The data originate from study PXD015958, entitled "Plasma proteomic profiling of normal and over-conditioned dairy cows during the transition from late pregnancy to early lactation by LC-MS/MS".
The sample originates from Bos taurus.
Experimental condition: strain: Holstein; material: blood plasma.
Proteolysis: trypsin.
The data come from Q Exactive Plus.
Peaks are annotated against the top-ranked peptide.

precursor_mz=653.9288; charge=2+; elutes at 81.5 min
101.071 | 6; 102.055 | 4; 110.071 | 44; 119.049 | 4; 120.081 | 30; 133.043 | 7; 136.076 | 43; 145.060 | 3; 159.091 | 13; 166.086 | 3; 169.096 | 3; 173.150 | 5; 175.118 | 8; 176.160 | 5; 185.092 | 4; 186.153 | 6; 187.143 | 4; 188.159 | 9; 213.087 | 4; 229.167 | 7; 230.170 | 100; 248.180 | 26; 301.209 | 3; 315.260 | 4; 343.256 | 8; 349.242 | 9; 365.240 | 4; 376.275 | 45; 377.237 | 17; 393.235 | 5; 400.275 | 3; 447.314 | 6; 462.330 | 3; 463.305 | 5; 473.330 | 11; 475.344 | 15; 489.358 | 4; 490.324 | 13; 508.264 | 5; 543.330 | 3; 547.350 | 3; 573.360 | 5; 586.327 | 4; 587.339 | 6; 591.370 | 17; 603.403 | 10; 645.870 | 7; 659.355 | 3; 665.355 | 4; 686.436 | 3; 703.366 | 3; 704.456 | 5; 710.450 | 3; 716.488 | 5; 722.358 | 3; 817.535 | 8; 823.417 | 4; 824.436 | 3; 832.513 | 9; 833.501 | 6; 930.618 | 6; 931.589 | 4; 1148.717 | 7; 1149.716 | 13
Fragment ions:
- 376.275: y1 +K(tmt)
- 475.344: y2 +V
- 603.403: y3 +Q
- 716.488: y4 +I
- 817.535: y5 +T
- 930.618: y6 +L
- 377.237: b1 +(tmt)-F
- 490.324: b2 +L
- 591.370: b3 +T
- 704.456: b4 +I
- 832.513: b5 +Q
- 931.589: b6 +V
- 573.360: b3-H2O
- 349.242: a1
- 462.330: a2
- 101.071: immonium Q
- 120.081: immonium F
- 230.170: intact tag
ID: (tmt)-FLTIQVK(tmt)
Estimated probability: 0.99
Could also be: none
Formula: C57[13C]8H109N11[15N]2O14
Error: +0.3 ppm
Explained intensity: 48%
Protein: Alpha-2-macroglobulin (A2M, Q7SIH1)
Protein's organism: Bos taurus
Precursor neutral mass: 1305.843 Da
Residues the ladder does not order: none